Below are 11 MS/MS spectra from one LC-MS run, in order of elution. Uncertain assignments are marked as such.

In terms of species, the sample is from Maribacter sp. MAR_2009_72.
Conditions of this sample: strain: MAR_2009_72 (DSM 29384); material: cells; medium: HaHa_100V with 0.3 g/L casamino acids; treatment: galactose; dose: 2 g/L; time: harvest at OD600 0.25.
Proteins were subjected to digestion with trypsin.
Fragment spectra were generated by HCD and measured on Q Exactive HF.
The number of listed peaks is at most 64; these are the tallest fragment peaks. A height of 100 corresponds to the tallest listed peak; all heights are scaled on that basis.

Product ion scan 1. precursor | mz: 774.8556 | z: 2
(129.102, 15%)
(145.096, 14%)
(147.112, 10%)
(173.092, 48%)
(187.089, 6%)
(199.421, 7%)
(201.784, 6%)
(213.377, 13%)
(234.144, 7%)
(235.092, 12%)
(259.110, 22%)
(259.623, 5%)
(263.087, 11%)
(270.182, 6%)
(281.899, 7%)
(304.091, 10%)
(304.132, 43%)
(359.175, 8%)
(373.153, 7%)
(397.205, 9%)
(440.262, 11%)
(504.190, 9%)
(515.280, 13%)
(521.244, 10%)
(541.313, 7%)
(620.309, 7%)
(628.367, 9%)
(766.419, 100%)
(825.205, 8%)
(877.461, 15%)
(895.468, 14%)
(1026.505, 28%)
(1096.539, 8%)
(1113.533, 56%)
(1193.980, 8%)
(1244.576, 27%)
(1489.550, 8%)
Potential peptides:
  TAMMSMEPQTGHVK picked at isotope +1, 0.99
Labelled peaks: 766.419 is y7+; 1113.533 is y10+; 173.092 is b2+; 304.132 is b3+; 1026.505 is y9+; 1244.576 is y11+; 877.461 is y8-H2O+; 129.102 is y1-H2O+; 145.096 is a2+; 895.468 is y8+; 235.092 is internal-MM-CO; 440.262 is y4+; 263.087 is internal-MM; 147.112 is y1+; 521.244 is internal-PQTGH; 504.190 is b5-H2O+; 541.313 is y5+

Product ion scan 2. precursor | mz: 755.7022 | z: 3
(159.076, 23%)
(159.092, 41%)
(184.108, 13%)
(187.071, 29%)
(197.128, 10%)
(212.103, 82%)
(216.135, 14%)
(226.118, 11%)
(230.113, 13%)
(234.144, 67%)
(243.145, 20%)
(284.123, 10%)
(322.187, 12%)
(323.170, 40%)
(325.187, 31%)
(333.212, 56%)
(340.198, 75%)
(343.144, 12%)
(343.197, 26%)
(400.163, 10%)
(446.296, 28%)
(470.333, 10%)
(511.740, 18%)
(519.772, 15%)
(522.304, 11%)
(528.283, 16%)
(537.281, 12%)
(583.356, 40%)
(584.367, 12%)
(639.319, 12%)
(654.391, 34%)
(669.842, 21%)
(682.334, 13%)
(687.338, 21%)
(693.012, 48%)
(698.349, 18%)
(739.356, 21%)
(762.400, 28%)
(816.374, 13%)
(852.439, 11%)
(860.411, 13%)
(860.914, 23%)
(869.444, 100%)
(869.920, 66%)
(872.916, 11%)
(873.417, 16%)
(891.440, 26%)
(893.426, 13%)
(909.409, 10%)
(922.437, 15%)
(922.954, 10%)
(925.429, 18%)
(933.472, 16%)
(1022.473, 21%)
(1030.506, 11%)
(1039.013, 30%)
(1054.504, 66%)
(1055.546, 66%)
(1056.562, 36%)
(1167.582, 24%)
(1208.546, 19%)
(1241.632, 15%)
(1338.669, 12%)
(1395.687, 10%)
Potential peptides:
  ADPNKPMNGPGEWNTAHIVSK picked at isotope +2, 0.99
Labelled peaks: 212.103 is internal-PN; 340.198 is internal-PNK; 234.144 is y2+; 1055.546 is y9+; 333.212 is y3+; 693.012 is y19+++; 159.092 is imm W; 583.356 is y5+; 654.391 is y6+; 1039.013 is y19++; 187.071 is b2+; 446.296 is y4+; 1167.582 is y10-NH3+; 860.914 is y16-NH3++; 159.076 is a2+; 1022.473 is b10+; 669.842 is y12++; 243.145 is internal-NK; 1208.546 is b12+; 511.740 is b10++; 925.429 is b9+; 698.349 is y13++; 528.283 is y9++; 933.472 is y17++; 1241.632 is y11+; 519.772 is y9-NH3++; 216.135 is y2-H2O+; 682.334 is internal-PNKPMN; 860.411 is y16-H2O++; 184.108 is internal-PN-CO; 343.144 is internal-PMN; 1338.669 is y12+; 322.187 is internal-AHI; 1030.506 is y19-NH3++; 400.163 is internal-PMNG; 284.123 is b3+; 1395.687 is y13+; 909.409 is b17++

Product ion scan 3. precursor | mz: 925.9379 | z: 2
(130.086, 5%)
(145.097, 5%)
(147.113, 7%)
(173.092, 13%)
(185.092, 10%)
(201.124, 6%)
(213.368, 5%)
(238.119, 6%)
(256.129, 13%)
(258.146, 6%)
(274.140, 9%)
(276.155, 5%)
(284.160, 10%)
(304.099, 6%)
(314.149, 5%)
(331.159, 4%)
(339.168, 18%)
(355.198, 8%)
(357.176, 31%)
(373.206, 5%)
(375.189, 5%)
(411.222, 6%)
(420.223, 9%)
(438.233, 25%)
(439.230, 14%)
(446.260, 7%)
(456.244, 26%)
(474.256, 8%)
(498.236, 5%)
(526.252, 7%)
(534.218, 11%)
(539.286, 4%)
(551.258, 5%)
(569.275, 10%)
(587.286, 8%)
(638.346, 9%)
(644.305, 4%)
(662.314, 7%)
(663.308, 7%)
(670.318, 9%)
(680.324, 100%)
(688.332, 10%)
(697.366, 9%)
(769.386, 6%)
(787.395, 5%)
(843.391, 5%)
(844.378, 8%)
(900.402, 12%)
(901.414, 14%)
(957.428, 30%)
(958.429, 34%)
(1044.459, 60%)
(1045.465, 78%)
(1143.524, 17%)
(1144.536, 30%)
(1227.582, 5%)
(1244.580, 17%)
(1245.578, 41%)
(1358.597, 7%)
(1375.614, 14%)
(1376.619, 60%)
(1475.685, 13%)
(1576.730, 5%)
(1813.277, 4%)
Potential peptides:
  TATTVMTVSGGYPGSYEK picked at isotope +2, 0.99
Labelled peaks: 680.324 is y6+; 1045.465 is y10+ isotope; 1376.619 is y13+ isotope; 1044.459 is y10+; 1245.578 is y12+ isotope; 958.429 is y9+ isotope; 357.176 is b4-H2O+; 1144.536 is y11+ isotope; 957.428 is y9+; 456.244 is b5-H2O+; 1244.580 is y12+; 1143.524 is y11+; 1375.614 is y13+; 173.092 is b2+; 256.129 is b3-H2O+; 900.402 is y8+; 534.218 is internal-PGSYE; 688.332 is b7-H2O+; 274.140 is b3+; 474.256 is b5+; 587.286 is b6-H2O+; 147.113 is y1+; 526.252 is y4+; 446.260 is a5+; 662.314 is y6-H2O+; 1358.597 is y13-NH3+; 663.308 is y6-NH3+; 258.146 is y2-H2O+; 201.124 is internal-TV; 375.189 is b4+; 843.391 is y7+; 373.206 is internal-ATTV; 276.155 is y2+; 145.097 is a2+; 787.395 is b8-H2O+; 130.086 is y1-NH3+

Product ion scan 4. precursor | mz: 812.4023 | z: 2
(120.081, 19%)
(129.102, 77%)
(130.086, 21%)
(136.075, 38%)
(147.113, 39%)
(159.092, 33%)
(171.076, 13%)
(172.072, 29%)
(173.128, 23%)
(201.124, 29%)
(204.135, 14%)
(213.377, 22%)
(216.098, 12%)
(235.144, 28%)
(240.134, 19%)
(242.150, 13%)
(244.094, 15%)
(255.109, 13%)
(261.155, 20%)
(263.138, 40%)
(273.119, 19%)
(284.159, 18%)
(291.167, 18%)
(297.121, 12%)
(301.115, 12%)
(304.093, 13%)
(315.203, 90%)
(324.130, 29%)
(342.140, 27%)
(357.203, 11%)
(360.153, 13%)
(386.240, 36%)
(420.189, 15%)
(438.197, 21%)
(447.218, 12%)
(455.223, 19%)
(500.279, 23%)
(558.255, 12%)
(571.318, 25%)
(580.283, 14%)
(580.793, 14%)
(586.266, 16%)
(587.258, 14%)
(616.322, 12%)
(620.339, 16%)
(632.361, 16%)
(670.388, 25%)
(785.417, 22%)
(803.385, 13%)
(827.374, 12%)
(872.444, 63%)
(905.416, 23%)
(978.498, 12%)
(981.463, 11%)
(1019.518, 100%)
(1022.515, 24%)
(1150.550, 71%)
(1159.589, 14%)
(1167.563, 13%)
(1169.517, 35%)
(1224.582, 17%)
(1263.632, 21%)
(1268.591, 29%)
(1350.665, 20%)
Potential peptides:
  GNTSLMFSDVANAPAK picked at isotope +1, 0.99
Labelled peaks: 1019.518 is y10+; 315.203 is y3+; 129.102 is y1-H2O+; 1150.550 is y11+; 872.444 is y9+; 147.113 is y1+; 386.240 is y4+; 172.072 is b2+; 201.124 is y2-NH3+; 342.140 is b4-H2O+; 670.388 is y7+; 571.318 is y6+; 500.279 is y5+; 785.417 is y8+; 130.086 is y1-NH3+; 1263.632 is y12+; 1350.665 is y13+; 240.134 is internal-APA; 273.119 is b3+; 455.223 is b5-H2O+; 120.081 is imm F; 586.266 is b6-H2O+; 587.258 is b6-NH3+; 255.109 is b3-H2O+; 360.153 is b4+; 803.385 is precursor-NH3++; 216.098 is internal-NT

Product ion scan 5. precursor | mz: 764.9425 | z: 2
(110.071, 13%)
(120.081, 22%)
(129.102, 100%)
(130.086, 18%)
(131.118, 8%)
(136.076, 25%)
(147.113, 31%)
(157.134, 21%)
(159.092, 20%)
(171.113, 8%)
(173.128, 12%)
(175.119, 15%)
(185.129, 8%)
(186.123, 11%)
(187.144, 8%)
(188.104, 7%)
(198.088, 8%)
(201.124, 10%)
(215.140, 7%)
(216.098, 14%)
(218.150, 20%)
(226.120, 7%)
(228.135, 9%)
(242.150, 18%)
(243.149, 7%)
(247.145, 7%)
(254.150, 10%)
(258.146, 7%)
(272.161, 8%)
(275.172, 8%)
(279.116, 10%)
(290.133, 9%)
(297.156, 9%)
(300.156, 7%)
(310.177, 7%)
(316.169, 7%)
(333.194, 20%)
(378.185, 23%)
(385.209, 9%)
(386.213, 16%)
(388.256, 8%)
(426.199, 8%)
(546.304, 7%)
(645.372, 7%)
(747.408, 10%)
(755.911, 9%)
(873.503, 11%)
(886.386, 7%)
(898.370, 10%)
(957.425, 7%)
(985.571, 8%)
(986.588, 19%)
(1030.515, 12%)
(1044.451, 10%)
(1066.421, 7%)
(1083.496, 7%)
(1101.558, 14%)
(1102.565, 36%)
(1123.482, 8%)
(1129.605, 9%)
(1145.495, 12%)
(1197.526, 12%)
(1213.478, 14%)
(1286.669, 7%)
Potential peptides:
  AIDNKLNIVNVWK picked at isotope +2, 0.70
  AIDNKINIVNVWK picked at isotope +2, 0.30
Labelled peaks for the first candidate: 129.102 is y1-H2O+; 147.113 is y1+; 157.134 is a2+; 333.194 is y2+; 159.092 is imm W; 130.086 is y1-NH3+; 385.209 is b7++; 272.161 is a3+; 985.571 is y8+; 185.129 is b2+; 316.169 is y2-NH3+; 546.304 is y4+; 645.372 is y5+; 300.156 is b3+

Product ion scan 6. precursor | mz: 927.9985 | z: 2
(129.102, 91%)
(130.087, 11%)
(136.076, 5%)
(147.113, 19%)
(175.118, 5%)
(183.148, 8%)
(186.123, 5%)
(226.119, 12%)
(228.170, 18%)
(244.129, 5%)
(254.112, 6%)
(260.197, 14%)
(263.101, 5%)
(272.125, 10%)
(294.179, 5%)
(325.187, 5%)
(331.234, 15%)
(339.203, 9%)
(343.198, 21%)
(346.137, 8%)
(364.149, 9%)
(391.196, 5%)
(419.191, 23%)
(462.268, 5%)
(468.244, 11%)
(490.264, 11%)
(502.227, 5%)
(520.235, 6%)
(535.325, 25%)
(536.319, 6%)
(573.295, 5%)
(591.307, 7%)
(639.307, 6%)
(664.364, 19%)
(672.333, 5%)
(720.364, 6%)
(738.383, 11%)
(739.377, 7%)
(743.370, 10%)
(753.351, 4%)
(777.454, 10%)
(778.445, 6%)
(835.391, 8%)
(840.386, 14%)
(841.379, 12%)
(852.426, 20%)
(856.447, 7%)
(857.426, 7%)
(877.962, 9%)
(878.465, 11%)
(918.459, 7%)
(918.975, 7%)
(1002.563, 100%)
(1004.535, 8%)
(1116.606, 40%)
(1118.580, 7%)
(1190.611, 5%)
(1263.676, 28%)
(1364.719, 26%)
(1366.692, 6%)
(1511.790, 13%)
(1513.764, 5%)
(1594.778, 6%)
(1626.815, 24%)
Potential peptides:
  VKDFTFNPQLEGFAIK picked at isotope +1, 0.99
Labelled peaks: 1002.563 is y9+; 129.102 is y1-H2O+; 1116.606 is y10+; 1263.676 is y11+; 1364.719 is y12+; 535.325 is y5+; 1626.815 is y14+; 343.198 is b3+; 852.426 is b7+; 147.113 is y1+; 664.364 is y6+; 228.170 is b2+; 331.234 is y3+; 260.197 is y2+; 1511.790 is y13+; 226.119 is internal-PQ; 130.087 is y1-NH3+; 738.383 is b6+; 878.465 is y15++ isotope; 468.244 is internal-PQLE; 490.264 is b4+; 777.454 is y7+; 364.149 is internal-DFT; 877.962 is y15++; 339.203 is internal-PQL; 346.137 is internal-DFT-H2O; 835.391 is b7-NH3+; 591.307 is b5+; 918.975 is precursor-NH3++; 720.364 is b6-H2O+; 1594.778 is b14+; 573.295 is b5-H2O+; 325.187 is b3-H2O+; 672.333 is internal-PQLEGF; 1190.611 is b10+; 462.268 is a4+; 263.101 is internal-DF; 244.129 is internal-KD; 391.196 is internal-KDF

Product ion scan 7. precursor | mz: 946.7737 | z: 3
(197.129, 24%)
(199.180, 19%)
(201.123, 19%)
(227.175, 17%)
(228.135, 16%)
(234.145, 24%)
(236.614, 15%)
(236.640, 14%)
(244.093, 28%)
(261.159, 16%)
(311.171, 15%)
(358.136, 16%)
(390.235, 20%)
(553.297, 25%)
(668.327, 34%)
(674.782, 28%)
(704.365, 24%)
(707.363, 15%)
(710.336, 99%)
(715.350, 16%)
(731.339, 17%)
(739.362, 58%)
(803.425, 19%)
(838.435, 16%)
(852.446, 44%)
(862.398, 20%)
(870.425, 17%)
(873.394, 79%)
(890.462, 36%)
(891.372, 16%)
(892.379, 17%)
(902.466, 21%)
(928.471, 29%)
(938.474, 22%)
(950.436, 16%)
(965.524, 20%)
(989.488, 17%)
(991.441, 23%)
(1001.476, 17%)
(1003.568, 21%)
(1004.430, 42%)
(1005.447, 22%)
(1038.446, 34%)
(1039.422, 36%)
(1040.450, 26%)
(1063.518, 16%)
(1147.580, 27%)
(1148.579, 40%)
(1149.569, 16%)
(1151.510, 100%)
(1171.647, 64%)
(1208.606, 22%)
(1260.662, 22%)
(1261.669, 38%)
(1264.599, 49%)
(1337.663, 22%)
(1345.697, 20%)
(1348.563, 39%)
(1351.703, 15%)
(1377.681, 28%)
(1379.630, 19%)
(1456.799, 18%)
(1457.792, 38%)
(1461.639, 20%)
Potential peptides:
  MMDTTVTAVSFNNSENELLADYGVSK picked at isotope +2, 0.80
  MMDTTVTAVSFN[Deamidated]NSENELLADYGVSK picked at isotope +1, 0.05
Labelled peaks for the first candidate: 739.362 is y7+; 852.446 is y8+; 668.327 is y6+; 553.297 is y5+; 234.145 is y2+; 1208.606 is y11+; 1337.663 is y12+; 965.524 is y9+; 390.235 is y4+; 950.436 is b9+

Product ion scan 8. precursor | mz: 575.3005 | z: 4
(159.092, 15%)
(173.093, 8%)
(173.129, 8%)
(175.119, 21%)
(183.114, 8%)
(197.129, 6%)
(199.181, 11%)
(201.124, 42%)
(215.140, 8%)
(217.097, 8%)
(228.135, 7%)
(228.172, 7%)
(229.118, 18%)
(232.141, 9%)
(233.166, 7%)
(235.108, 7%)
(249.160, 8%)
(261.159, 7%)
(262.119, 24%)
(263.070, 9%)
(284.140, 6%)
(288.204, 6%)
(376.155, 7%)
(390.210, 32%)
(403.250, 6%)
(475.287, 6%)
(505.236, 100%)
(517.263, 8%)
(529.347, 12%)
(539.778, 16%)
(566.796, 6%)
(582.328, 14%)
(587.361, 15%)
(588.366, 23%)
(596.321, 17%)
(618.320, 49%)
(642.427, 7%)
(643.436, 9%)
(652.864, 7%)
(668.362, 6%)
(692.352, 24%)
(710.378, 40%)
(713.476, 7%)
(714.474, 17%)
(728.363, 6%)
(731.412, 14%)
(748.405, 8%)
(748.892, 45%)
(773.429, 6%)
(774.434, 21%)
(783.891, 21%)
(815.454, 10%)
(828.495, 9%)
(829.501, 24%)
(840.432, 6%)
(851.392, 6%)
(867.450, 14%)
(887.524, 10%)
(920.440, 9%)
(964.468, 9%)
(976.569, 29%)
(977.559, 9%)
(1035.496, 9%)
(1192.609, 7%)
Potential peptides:
  VKLDEIDHQILDM[Oxidation]LIDNTR picked at isotope +1, 0.99
Labelled peaks: 505.236 is y4+; 618.320 is y5+; 710.378 is b12++; 390.210 is y3+; 175.119 is y1+; 783.891 is b13++; 596.321 is b10++; 539.778 is b9++; 731.412 is y6+; 652.864 is b11++; 376.155 is internal-LDM[Oxidation]; 228.172 is b2+; 840.432 is b14++

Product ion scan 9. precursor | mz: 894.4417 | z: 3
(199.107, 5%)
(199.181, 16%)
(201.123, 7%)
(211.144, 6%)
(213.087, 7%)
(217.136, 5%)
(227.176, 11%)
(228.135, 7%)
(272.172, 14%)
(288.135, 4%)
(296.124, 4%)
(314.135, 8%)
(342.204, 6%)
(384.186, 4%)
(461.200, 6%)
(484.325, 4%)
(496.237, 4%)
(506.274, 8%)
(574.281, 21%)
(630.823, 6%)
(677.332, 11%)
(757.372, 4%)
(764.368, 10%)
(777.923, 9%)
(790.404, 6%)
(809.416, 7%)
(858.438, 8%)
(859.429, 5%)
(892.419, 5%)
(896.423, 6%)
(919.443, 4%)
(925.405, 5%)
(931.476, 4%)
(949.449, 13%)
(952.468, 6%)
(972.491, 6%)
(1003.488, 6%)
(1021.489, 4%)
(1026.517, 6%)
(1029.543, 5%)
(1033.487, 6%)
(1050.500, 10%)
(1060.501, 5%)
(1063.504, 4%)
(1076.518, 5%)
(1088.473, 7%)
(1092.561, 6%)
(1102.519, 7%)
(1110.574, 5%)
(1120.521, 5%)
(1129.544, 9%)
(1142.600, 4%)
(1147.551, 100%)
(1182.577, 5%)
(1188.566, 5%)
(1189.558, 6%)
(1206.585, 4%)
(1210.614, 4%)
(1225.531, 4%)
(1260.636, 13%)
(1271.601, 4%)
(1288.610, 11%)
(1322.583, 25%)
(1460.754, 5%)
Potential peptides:
  IIDFSDVENSVSILPTGQSGNPFSR picked at isotope +2, 0.90
Labelled peaks: 1147.551 is y11+; 574.281 is y11++; 199.181 is a2+; 949.449 is y9+; 1260.636 is y12+; 227.176 is b2+; 1288.610 is b12-H2O+; 764.368 is y7+; 1050.500 is y10+; 1129.544 is y11-H2O+; 506.274 is y4+; 201.123 is internal-SI; 342.204 is b3+; 1033.487 is b9+; 211.144 is internal-LP; 790.404 is b7+; 630.823 is y12++; 1120.521 is b10+; 1460.754 is y14+; 199.107 is internal-PT; 919.443 is b8+; 384.186 is internal-PTGQ

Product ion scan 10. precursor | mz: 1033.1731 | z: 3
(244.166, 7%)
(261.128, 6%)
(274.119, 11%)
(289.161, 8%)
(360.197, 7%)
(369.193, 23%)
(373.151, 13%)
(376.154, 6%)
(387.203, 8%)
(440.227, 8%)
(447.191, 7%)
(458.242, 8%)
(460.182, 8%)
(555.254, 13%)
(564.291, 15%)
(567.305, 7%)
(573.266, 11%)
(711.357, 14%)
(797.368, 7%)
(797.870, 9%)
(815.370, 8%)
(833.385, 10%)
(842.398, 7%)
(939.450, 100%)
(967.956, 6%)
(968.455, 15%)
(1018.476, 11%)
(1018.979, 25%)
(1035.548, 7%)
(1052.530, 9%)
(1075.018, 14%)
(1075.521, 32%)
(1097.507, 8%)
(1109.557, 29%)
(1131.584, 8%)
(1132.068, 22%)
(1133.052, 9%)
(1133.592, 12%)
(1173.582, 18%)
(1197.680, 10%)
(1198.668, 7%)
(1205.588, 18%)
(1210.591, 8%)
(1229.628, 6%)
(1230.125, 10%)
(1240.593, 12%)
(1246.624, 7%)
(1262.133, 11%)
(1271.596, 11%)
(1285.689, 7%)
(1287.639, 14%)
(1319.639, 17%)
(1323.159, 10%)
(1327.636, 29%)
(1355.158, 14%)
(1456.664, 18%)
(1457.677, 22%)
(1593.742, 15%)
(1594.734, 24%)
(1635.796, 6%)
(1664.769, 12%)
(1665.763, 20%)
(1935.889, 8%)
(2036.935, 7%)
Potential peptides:
  LSWADLM[Oxidation]ILTGN[Deamidated]VAHESMGLPMFGFAGGR picked at isotope +2, 0.85
  LSWADLM[Oxidation]ILTGNVAHESMGLPMFGFAGGR picked at isotope +3, 0.05
Labelled peaks for the first candidate: 939.450 is y9+; 1075.521 is y21++; 1327.636 is y13+; 1109.557 is y11+; 1018.979 is y20++; 1594.734 is y15+ isotope; 369.193 is b3-H2O+; 1132.068 is y22++; 1457.677 is y14+ isotope; 1665.763 is y16+ isotope; 1205.588 is y23++; 1173.582 is y23-CH4SO++; 1456.664 is y14+; 1319.639 is y25++; 968.455 is y19++; 564.291 is y6+; 1593.742 is y15+; 1355.158 is y26++; 711.357 is y7+; 555.254 is b5-H2O+; 373.151 is internal-WAD; 1664.769 is y16+; 1240.593 is y12+; 573.266 is b5+; 274.119 is internal-SW; 1262.133 is y24++; 833.385 is b7+; 797.870 is y15++ isotope; 1052.530 is y10+; 458.242 is b4+; 440.227 is b4-H2O+; 387.203 is b3+; 289.161 is y3+; 1935.889 is y19+; 460.182 is internal-SWAD; 815.370 is b7-H2O+; 2036.935 is y20+; 842.398 is y8+; 797.368 is y15++; 360.197 is y4+; 447.191 is internal-ADLM[Oxidation]; 261.128 is internal-LM[Oxidation]; 376.154 is internal-DLM[Oxidation]

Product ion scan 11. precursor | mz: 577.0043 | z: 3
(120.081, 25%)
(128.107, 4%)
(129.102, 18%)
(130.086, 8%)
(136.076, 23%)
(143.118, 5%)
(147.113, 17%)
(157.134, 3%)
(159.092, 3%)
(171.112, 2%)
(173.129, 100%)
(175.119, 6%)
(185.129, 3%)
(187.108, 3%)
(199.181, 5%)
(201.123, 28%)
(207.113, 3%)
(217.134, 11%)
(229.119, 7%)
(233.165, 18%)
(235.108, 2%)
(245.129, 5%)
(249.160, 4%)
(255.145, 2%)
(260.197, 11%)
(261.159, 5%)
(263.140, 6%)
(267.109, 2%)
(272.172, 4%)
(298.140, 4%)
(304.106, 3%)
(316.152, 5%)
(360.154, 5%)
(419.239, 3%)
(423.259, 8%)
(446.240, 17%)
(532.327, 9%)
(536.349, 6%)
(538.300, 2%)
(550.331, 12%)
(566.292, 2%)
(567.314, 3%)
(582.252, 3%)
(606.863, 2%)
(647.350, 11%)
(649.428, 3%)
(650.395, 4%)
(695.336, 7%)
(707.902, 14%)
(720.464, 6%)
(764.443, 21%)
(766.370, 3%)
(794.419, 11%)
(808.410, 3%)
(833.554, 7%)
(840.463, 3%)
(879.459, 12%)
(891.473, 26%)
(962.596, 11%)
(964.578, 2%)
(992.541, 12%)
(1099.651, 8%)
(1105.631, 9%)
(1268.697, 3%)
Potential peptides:
  SLIDSLHELALLYLK picked at isotope +1, 0.99
Labelled peaks: 173.129 is a2+; 201.123 is b2+; 136.076 is imm Y; 764.443 is y13++; 129.102 is y1-H2O+; 147.113 is y1+; 707.902 is y12++; 550.331 is y9++; 962.596 is y8+; 260.197 is y2+; 1099.651 is y9+; 130.086 is y1-NH3+; 423.259 is y3+; 229.119 is internal-ID; 833.554 is y7+; 720.464 is y6+; 536.349 is y4+; 316.152 is internal-IDS; 650.395 is y11++; 298.140 is internal-IDS-H2O; 649.428 is y5+; 157.134 is internal-LA-CO; 185.129 is internal-LA; 606.863 is y10++; 267.109 is internal-HE